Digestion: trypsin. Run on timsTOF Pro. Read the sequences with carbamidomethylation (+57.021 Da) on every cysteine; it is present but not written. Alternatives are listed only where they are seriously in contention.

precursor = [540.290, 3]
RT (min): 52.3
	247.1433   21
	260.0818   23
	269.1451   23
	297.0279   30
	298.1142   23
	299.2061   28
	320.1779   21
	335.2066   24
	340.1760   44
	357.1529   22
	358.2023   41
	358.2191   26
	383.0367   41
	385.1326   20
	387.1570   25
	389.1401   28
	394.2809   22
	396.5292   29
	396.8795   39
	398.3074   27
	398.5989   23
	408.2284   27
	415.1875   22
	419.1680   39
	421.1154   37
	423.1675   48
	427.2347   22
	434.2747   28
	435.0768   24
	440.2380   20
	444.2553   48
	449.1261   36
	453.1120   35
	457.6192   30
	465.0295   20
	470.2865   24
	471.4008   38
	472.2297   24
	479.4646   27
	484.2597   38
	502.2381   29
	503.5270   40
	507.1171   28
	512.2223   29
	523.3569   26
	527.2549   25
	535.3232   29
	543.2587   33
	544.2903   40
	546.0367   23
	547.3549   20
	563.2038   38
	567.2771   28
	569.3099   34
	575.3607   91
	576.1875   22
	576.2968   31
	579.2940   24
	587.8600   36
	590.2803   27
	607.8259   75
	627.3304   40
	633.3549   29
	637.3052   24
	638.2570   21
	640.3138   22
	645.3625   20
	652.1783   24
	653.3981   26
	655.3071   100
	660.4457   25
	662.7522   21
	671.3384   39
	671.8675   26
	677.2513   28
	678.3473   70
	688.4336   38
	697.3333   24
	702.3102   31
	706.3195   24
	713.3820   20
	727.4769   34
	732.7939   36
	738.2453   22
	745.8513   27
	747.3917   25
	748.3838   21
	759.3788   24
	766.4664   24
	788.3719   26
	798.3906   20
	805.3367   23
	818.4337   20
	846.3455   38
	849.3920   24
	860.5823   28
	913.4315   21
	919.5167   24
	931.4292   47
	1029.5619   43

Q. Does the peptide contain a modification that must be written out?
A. No modification to report.

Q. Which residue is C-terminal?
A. Lysine, K.

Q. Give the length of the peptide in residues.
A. 14 residues in total.

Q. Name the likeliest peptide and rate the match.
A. {"KAVYLLDGSQWPNK": "almost certain"}

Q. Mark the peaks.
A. 358.2023: y3 | 544.2903: y4 | 759.3788: y6 | 931.4292: y8 | 579.2940: y10²⁺ | 299.2061: b3 | 575.3607: b5 | 688.4336: b6 | 527.2549: y4-NH3 | 655.3071: y5-NH3 | 798.3906: y7-H2O | 913.4315: y8-H2O | 444.2553: b4-H2O | 671.3384: b12-NH3²⁺ | 547.3549: a5 | 660.4457: a6

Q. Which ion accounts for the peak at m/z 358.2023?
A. The m/z 358.2023 peak is y3, meaning the last 3 residues (PNK), charge 1+.

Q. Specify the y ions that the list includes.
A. y3, y4, y6, y8 and y10.